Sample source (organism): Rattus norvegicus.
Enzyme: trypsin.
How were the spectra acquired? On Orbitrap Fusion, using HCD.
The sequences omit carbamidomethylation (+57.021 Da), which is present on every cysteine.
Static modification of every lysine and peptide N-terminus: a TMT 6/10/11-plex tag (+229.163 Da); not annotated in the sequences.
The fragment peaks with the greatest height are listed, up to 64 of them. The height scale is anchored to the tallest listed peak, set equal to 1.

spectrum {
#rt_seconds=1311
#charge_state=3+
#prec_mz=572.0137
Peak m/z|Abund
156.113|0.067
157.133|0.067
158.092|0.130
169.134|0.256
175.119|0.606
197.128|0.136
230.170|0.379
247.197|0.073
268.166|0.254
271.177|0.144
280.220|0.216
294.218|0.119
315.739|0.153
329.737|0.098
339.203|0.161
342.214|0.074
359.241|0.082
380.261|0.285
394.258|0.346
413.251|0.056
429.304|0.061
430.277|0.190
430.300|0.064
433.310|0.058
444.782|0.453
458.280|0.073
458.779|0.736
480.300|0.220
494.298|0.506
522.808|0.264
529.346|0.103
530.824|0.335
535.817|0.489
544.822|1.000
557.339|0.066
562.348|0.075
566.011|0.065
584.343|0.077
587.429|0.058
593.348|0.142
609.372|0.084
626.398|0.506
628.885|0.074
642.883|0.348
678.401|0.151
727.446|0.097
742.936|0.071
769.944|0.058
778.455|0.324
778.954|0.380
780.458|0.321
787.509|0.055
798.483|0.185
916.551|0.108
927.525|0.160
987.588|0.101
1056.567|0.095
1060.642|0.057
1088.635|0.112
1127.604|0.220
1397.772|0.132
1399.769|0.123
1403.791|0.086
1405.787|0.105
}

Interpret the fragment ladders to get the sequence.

Precursor: m/z 572.0137; charge: 3+; neutral mass: 1713.019 Da.

The y ions, taken from the C-terminus, build up from water plus a proton (19.018):
y1 175.119: +156.101 = R
y3 359.241: +184.122 = possibly A + L/I
y4 430.277: +71.036 = A
y5 529.346: +99.069 = V
y6 626.398: +97.052 = P
y7 727.446: +101.048 = T
y8 798.483: +71.037 = A
y9 927.525: +129.042 = E
y10 1056.567: +129.042 = E
y11 1127.604: +71.037 = A
From: last y ion; to: whole peptide (MH+); difference: 586.42 = K(+229.16) with the terminal +229.16

Start at 1.007 (a proton) and follow the b series from the N-terminus:
b1 587.429: +586.422 = K(+229.16) with the terminal +229.16
b3 787.509: +200.080 = possibly A + E
b4 916.551: +129.042 = E
b5 987.588: +71.037 = A
b6 1088.635: +101.047 = T

Reading, N- to C-terminus: KAEEATPVA(184.122 Da)R (unresolved stretches are given as masses).

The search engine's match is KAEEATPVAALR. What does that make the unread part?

AL accounts for the 184.122 gap (calc. 184.121).
Its calculated mass is 1713.019 Da, and the precursor gives 1713.019.

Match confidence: 0.99
Assignments: y1-NH3 (158.092), internal PV-CO (169.134), y1 (175.119), internal PV (197.128), whole tag (230.170), internal PVA (268.166), y2-NH3 (271.177), b1++ (294.218), b2++ (329.737), internal PVAA (339.203), y3-NH3 (342.214), y3 (359.241), b3++ (394.258), y4-NH3 (413.251), y4 (430.277), b4++ (458.779), b5++ (494.298), y5 (529.346), b6-H2O++ (535.817), b6++ (544.822), p-H2O+++ (566.011), b7-H2O++ (584.343), b1 (587.429), b7++ (593.348), y6-NH3 (609.372), y6 (626.398), b8++ (642.883), b9++ (678.401), y7 (727.446), b3 (787.509), y8 (798.483), b4 (916.551), y9 (927.525), b5 (987.588), y10 (1056.567), a6 (1060.642), b6 (1088.635), y11 (1127.604)